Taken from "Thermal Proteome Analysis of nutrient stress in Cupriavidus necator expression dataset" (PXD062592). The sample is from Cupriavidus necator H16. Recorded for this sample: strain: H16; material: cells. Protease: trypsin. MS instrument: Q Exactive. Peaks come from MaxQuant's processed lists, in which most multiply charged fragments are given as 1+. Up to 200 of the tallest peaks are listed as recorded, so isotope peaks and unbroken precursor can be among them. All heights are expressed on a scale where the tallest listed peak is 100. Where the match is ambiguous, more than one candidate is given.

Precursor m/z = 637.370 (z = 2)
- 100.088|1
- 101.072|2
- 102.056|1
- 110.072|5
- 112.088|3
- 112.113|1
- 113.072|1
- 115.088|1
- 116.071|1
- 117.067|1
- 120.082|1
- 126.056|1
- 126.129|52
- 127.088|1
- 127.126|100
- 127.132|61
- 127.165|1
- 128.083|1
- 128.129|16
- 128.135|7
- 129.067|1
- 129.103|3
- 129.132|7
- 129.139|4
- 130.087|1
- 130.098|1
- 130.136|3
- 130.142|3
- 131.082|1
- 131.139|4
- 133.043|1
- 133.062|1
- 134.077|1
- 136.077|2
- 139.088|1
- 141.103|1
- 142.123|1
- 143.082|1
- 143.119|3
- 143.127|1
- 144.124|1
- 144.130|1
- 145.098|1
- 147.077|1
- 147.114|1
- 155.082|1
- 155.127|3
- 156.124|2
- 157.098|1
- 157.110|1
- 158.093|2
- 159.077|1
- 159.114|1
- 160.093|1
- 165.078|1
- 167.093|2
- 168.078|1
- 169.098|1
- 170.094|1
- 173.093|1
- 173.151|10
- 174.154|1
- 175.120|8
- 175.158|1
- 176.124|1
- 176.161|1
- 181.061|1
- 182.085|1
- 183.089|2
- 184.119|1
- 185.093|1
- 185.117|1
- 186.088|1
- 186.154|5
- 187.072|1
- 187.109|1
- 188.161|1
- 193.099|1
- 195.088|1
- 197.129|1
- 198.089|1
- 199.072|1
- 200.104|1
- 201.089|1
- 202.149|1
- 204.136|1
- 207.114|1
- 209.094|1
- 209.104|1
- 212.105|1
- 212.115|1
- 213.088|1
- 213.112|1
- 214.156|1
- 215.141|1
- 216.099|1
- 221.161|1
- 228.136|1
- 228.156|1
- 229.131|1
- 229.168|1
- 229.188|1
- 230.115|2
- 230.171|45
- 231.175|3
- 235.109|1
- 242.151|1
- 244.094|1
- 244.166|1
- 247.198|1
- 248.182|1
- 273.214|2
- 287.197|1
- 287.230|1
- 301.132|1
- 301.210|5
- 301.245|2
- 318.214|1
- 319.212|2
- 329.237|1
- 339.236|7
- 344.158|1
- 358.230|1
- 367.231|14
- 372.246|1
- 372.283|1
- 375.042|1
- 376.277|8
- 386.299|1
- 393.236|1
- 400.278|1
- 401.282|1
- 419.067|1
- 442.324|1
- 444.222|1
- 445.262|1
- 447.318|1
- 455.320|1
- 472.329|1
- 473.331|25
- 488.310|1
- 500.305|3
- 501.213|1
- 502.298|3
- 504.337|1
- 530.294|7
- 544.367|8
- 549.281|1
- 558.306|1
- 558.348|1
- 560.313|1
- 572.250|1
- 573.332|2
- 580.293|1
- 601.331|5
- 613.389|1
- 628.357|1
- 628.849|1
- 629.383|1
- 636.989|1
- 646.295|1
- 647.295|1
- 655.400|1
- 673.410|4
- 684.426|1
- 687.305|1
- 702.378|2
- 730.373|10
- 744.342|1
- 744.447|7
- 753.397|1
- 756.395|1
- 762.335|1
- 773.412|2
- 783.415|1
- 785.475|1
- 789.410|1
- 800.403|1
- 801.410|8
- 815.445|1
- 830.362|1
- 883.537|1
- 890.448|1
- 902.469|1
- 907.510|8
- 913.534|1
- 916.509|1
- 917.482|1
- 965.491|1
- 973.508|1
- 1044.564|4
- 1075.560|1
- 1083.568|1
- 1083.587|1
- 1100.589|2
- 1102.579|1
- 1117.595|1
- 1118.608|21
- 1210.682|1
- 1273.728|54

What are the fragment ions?
m/z 102.056: imm E
m/z 110.072: imm H
m/z 126.129: tag reporter
m/z 127.126: tag reporter
m/z 127.132: tag reporter
m/z 128.129: tag reporter
m/z 128.135: tag reporter
m/z 129.132: tag reporter
m/z 129.139: tag reporter
m/z 130.136: tag reporter
m/z 130.142: tag reporter
m/z 131.139: tag reporter
m/z 136.077: imm Y
m/z 230.171: intact tag
m/z 231.175: intact tag iso1
m/z 339.236: a1
m/z 367.231: b1
m/z 376.277: y1
m/z 455.320: y2-H2O
m/z 473.331: y2
m/z 502.298: a2
m/z 530.294: b2
m/z 544.367: y3
m/z 573.332: a3
m/z 601.331: b3
m/z 655.400: y4-H2O
m/z 673.410: y4
m/z 702.378: a4
m/z 730.373: b4
m/z 744.447: y5
m/z 773.412: a5
m/z 801.410: b5
m/z 907.510: y6
m/z 1273.728: precursor

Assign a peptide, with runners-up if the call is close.
[TMT6plex]-HYAEAPK[TMT6plex]
Probability correct: 0.99
Runners-up: nothing close